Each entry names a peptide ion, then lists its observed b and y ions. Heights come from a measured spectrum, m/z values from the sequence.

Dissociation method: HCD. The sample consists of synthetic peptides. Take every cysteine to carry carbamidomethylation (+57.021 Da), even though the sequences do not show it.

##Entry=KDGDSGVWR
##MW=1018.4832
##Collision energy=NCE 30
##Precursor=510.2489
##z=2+
#Ion m/z | I(rel) (%) | label
175.119 | 23 | y1
244.129 | 10 | b2
301.151 | 1 | b3
361.198 | 3 | y2
416.178 | 9 | b4
517.288 | 8 | y4
604.320 | 43 | y5
719.347 | 6 | y6
776.369 | 50 | y7
891.396 | 100 | y8
END

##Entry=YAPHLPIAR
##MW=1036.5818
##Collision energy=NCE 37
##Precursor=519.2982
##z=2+
#Ion m/z | I(rel) (%) | label
175.119 | 15 | y1
246.156 | 2 | y2
353.722 | 31 | y6++
402.248 | 21 | y7++
437.767 | 2 | y8++
456.293 | 100 | y4
469.219 | 2 | b4
569.377 | 61 | y5
706.436 | 26 | y6
803.489 | 28 | y7
874.526 | 1 | y8
END

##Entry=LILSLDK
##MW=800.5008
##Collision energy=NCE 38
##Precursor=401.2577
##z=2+
#Ion m/z | I(rel) (%) | label
147.113 | 42 | y1
227.175 | 27 | b2
262.140 | 100 | y2
375.224 | 35 | y3
462.256 | 58 | y4
575.340 | 50 | y5
688.424 | 10 | y6
END

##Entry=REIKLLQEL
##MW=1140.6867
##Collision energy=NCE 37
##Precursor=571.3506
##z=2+
#Ion m/z | I(rel) (%) | label
132.102 | 45 | y1
261.145 | 5 | y2
264.169 | 4 | b4++
286.151 | 21 | b2
320.711 | 36 | b5++
372.237 | 3 | y6++
377.253 | 23 | b6++
389.203 | 7 | y3
399.235 | 96 | b3
441.282 | 10 | b7++
505.803 | 11 | b8++
527.330 | 100 | b4
640.414 | 90 | b5
743.466 | 1 | y6
753.498 | 63 | b6
881.557 | 28 | b7
1010.599 | 5 | b8
END

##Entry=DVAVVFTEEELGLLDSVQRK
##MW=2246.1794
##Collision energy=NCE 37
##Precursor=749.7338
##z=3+
#Ion m/z | I(rel) (%) | label
147.113 | 5 | y1
215.103 | 100 | b2
286.140 | 99 | b3
303.214 | 3 | y2
385.208 | 21 | b4
431.272 | 10 | y3
617.373 | 51 | y5
732.393 | 31 | b7
732.400 | 31 | y6
758.404 | 6 | y13++
808.928 | 13 | y14++
845.484 | 35 | y7
882.462 | 23 | y15++
931.997 | 15 | y16++
958.568 | 21 | y8
1015.589 | 95 | y9
1128.674 | 41 | y10
1257.716 | 18 | y11
1386.759 | 17 | y12
1515.794 | 11 | b14
1515.801 | 11 | y13
1616.849 | 10 | y14
END

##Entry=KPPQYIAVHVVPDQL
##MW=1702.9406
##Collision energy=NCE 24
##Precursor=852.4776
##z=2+
#Ion m/z | I(rel) (%) | label
226.155 | 5 | b2
260.160 | 7 | y2
375.187 | 3 | y3
472.240 | 100 | y4
517.793 | 8 | b9++
567.327 | 11 | b10++
571.309 | 15 | y5
614.330 | 2 | b5
616.861 | 17 | b11++
665.388 | 2 | b12++
670.377 | 2 | y6
722.901 | 15 | b13++
727.414 | 3 | b6
739.904 | 2 | y13++
786.930 | 19 | b14++
788.430 | 34 | y14++
798.451 | 2 | b7
807.436 | 7 | y7
897.519 | 9 | b8
906.504 | 2 | y8
977.541 | 3 | y9
1034.578 | 6 | b9
1133.647 | 16 | b10
1232.715 | 81 | b11
1253.689 | 2 | y11
1444.795 | 2 | b13
1478.800 | 9 | y13
END

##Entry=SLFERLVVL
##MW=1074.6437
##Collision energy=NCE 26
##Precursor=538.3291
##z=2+
#Ion m/z | I(rel) (%) | label
132.102 | 26 | y1
201.123 | 25 | b2
231.170 | 45 | y2
317.171 | 1 | b5++
330.239 | 1 | y3
348.192 | 2 | b3
373.713 | 9 | b6++
423.248 | 12 | b7++
438.271 | 4 | y7++
472.782 | 6 | b8++
494.813 | 1 | y8++
599.424 | 4 | y5
633.336 | 6 | b5
728.466 | 13 | y6
746.420 | 20 | b6
845.488 | 100 | b7
875.535 | 73 | y7
944.556 | 43 | b8
END

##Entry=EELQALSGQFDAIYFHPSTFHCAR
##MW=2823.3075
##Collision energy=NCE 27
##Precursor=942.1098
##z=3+
#Ion m/z | I(rel) (%) | label
175.119 | 7 | y1
259.092 | 22 | b2
372.177 | 6 | b3
488.227 | 4 | y8++
500.235 | 6 | b4
571.272 | 17 | b5
684.356 | 12 | b6
711.822 | 8 | y11++
803.883 | 10 | y13++
861.396 | 11 | y14++
878.394 | 4 | y7
934.930 | 13 | y15++
975.447 | 41 | y8
998.960 | 9 | y16++
1027.470 | 52 | y17++
1070.987 | 100 | y18++
1112.505 | 16 | y9
1127.529 | 46 | y19++
1163.047 | 60 | y20++
1218.564 | 13 | b11
1227.076 | 9 | y21++
1259.574 | 10 | y10
1422.637 | 11 | y11
END

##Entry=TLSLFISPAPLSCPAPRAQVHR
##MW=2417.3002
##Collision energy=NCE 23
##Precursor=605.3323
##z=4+
#Ion m/z | I(rel) (%) | label
175.119 | 2 | y1
215.139 | 14 | b2
302.171 | 3 | b3
397.877 | 2 | y10+++
415.255 | 2 | b4
496.933 | 80 | y13+++
516.297 | 21 | y9++
520.612 | 1 | y14+++
552.963 | 33 | y15+++
562.324 | 6 | b5
581.974 | 23 | y16+++
596.312 | 21 | y10++
639.828 | 20 | y11++
668.691 | 5 | y18+++
675.408 | 6 | b6
696.370 | 10 | y12++
735.397 | 5 | y20+++
744.896 | 100 | y13++
762.440 | 7 | b7
780.415 | 8 | y14++
828.941 | 35 | y15++
872.457 | 19 | y16++
928.999 | 5 | y17++
930.529 | 7 | b9
END

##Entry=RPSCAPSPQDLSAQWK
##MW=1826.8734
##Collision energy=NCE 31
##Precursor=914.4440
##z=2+
#Ion m/z | I(rel) (%) | label
147.113 | 25 | y1
254.161 | 13 | b2
333.192 | 90 | y2
461.251 | 14 | y3
491.232 | 6 | b9++
501.224 | 7 | b4
532.288 | 22 | y4
548.746 | 35 | b10++
572.261 | 32 | b5
605.288 | 17 | b11++
619.320 | 26 | y5
648.804 | 20 | b12++
669.314 | 5 | b6
684.322 | 4 | b13++
732.404 | 25 | y6
748.352 | 7 | b14++
756.346 | 62 | b7
841.391 | 13 | b15++
847.431 | 7 | y7
981.457 | 22 | b9
1072.542 | 13 | y9
1096.484 | 100 | b10
1159.574 | 3 | y10
1209.568 | 24 | b11
1256.627 | 7 | y11
1296.600 | 17 | b12
1367.637 | 42 | b13
1495.696 | 65 | b14
1671.780 | 2 | y15
1681.775 | 6 | b15
END